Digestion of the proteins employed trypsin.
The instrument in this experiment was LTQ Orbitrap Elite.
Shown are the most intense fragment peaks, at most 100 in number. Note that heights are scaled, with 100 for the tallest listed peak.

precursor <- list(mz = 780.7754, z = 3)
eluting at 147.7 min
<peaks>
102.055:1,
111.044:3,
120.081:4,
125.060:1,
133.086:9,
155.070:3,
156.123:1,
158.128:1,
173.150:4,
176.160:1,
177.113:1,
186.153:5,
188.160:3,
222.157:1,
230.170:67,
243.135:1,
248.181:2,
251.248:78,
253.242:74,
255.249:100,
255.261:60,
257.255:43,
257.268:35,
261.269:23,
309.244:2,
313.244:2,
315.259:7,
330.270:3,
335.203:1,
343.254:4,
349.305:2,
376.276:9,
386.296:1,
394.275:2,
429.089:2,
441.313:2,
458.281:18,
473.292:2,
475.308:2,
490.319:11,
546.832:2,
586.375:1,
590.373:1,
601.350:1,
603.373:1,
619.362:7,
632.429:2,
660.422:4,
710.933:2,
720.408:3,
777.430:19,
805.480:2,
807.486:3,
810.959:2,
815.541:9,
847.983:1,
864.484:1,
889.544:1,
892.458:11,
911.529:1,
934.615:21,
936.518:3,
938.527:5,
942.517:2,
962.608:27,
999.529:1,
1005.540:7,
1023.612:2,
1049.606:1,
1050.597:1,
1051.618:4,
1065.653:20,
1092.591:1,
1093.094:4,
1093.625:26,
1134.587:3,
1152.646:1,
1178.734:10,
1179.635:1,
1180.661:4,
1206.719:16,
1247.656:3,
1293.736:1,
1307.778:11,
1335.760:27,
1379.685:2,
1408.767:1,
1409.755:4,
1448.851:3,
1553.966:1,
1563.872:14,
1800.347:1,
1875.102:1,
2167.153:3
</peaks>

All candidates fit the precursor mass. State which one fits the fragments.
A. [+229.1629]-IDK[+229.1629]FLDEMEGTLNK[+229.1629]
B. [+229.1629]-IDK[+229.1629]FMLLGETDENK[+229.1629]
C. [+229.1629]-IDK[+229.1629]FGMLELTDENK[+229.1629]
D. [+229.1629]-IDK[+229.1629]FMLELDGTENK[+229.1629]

Best fit: D
b and y ions matched: 7 for A, 12 for B, 8 for C and 19 for D.

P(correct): 99%
Fragment ions:
102.055,imm. E
120.081,imm. F
230.170,whole tag
315.259,a1
343.254,b1
376.276,y1
458.281,b2
473.292,y2-NH3
490.319,y2
601.350,y3-H2O
619.362,y3
720.408,y4
777.430,y5
810.959,b10^2+
815.541,b3
892.458,y6
934.615,a4
962.608,b4
999.529,y13^2+
1005.540,y7
1134.587,y8
1178.734,a6
1206.719,b6
1247.656,y9
1307.778,a7
1335.760,b7
1448.851,b8
1563.872,b9